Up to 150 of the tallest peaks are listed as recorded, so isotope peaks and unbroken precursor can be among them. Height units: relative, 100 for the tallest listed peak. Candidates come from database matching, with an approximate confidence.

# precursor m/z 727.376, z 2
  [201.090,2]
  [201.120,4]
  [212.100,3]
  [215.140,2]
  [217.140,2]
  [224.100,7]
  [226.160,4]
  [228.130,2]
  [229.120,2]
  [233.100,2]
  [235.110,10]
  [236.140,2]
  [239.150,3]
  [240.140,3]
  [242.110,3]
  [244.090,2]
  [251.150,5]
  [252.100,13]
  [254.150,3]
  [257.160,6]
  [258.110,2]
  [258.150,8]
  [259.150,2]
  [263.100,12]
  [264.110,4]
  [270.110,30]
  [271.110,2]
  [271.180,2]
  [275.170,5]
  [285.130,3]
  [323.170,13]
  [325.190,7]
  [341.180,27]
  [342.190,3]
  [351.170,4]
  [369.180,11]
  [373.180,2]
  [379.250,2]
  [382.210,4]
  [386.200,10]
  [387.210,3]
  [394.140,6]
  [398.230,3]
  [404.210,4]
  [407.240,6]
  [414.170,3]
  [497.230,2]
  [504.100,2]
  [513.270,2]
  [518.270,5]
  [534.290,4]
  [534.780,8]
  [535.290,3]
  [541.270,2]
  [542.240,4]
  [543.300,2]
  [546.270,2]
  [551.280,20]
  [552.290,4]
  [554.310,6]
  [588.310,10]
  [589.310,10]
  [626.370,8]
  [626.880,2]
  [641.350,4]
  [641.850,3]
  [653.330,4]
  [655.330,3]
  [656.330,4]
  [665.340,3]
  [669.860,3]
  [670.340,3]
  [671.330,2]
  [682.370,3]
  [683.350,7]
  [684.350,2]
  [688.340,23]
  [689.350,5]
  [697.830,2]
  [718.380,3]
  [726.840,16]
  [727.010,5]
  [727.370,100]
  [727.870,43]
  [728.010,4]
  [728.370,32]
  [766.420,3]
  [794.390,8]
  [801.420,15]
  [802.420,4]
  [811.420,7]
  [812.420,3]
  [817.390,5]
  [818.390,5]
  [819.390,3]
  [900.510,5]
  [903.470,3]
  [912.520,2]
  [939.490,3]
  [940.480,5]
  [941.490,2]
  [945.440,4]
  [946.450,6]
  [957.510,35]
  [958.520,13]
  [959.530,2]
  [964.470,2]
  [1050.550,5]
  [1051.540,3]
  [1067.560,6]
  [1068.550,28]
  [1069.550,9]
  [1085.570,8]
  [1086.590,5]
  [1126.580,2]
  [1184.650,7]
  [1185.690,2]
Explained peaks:
275.170 y2+
404.210 y3+
551.280 y4+
688.340 y5+
801.420 y6+
900.510 y7+
957.510 y8+
1085.570 y9+
543.300 y9++
1184.650 y10+
641.350 y11++
669.860 y12++
270.110 b3+
369.180 b4+
497.230 b5+
653.330 b7+
766.420 b8+
903.470 b9+
1050.550 b10+
257.160 y2-H2O+
258.150 y2-NH3+
386.200 y3-H2O+
670.340 y5-H2O+
939.490 y8-H2O+
940.480 y8-NH3+
1067.560 y9-H2O+
1068.550 y9-NH3+
534.290 y9-H2O++
534.780 y9-NH3++
252.100 b3-H2O+
351.170 b4-H2O+
242.110 a3+
341.180 a4+
718.380 prec-H2O++
727.370 prec++
251.150 int. IH
254.150 int. GPV
258.110 int. EQ
382.210 int. GPVQ
407.240 int. GVIH
641.850 y11++ iso1
727.870 prec++ iso1
728.370 prec++ iso2
802.420 y6+ iso1
941.490 y8-NH3+ iso1
958.520 y8+ iso1
959.530 y8+ iso2
1069.550 y9-NH3+ iso1
Sequences that fit:
  DGPVQGVIHFEQK	high, 99%
PTMs: none
Theoretical neutral mass: 1452.7361 Da
Intensity explained: 66%
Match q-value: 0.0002
Order taken from the database: Q12-K13

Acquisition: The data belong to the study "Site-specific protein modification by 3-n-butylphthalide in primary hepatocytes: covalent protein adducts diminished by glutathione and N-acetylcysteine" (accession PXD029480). Organism: Rattus norvegicus. The study compares the hepatotoxicity of 3-n-butylphthalide and its major metabolites in primary human and rat hepatocytes, and maps covalent protein adducts formed by the reactive metabolite 3-OH-NBP. It also tests whether glutathione or N-acetylcysteine reduces these adducts. The single deposited run appears to be a control sample from rat hepatocytes. Proteins were proteolysed with trypsin. Spectrometer: Q Exactive HF-X.